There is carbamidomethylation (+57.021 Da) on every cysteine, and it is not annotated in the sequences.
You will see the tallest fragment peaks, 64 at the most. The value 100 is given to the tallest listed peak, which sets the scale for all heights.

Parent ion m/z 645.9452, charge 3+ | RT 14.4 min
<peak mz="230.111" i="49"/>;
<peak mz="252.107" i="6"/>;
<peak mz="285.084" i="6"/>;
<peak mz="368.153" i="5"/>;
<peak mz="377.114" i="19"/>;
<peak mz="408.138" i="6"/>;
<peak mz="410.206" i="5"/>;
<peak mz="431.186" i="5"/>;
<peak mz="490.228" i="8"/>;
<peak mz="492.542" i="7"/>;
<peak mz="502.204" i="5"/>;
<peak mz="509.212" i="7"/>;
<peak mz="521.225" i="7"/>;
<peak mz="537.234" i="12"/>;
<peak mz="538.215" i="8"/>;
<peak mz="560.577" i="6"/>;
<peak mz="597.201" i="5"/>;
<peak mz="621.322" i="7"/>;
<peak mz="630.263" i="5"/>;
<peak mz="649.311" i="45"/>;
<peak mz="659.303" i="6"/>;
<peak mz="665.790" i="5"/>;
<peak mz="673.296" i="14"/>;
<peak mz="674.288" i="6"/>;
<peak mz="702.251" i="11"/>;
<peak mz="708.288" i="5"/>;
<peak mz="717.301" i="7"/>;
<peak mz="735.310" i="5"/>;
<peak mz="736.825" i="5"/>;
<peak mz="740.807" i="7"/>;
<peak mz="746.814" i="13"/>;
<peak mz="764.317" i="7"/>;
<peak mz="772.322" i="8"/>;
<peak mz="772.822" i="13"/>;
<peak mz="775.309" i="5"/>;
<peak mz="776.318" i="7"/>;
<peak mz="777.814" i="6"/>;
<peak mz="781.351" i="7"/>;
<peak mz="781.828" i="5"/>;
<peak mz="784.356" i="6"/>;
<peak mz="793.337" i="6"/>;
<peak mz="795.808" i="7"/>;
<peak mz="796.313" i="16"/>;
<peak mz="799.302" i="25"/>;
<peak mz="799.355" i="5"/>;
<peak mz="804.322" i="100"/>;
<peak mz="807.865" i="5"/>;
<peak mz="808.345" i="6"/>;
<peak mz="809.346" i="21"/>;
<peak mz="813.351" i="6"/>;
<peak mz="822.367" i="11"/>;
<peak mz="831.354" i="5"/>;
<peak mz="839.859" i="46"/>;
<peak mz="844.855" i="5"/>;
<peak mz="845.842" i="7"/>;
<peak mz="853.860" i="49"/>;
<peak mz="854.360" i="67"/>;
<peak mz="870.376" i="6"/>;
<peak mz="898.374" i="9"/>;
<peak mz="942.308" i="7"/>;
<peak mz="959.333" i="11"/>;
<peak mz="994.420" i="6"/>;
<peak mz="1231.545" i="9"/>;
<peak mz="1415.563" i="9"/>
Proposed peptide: KYEDICPSTHNM[+15.9949]DVPN
Match confidence: 85%
Mods: oxidation on M12; Chemical formula: C80H122N22O30S2; Mass error: -0.0 ppm; Explained intensity: 53%; Backbone bonds with an ion: 7 of 15; Specificity: one end was not made by the enzyme; Residues whose order the peaks leave open: K1-I5, P7-H10, P15-N16
Ion assignments: 230.111 -> y2; 377.114 -> internal NM[+15.9949]D; 408.138 -> internal YED; 521.225 -> internal YEDI; 621.322 -> a5; 649.311 -> b5; 673.296 -> b11 2+; 746.814 -> b12 2+; 781.351 -> a6; 795.808 -> b13-NH3 2+; 804.322 -> b13 2+; 809.346 -> b6; 844.855 -> b14-H2O 2+; 853.860 -> b14 2+; 854.360 -> b14 2+ isotope; 1231.545 -> b10

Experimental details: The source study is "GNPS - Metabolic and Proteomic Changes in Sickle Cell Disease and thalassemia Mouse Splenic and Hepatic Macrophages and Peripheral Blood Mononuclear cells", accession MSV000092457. The sample was prepared from Mus musculus. Protein cleavage by trypsin. Instrument used: timsTOF Pro 2.